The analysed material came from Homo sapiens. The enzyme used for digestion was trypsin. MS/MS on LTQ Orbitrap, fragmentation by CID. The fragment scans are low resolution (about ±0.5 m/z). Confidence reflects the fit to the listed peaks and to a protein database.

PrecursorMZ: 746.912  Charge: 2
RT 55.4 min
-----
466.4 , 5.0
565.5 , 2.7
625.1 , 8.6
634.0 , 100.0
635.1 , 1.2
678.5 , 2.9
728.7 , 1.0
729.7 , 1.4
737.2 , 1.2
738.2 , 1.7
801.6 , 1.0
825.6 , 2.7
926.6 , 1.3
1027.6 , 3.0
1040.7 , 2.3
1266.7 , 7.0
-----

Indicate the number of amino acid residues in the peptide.
The peptide has 13 residues.

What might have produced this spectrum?
  LLPENTFIVGYAR (confidence 99%)

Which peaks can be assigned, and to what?
466.4: y4 | 565.5: y5 | 625.1: y11-H2O++ | 634.0: y11++ | 678.5: y6 | 825.6: y7 | 926.6: y8 | 1027.6: b9 | 1040.7: y9 | 1266.7: y11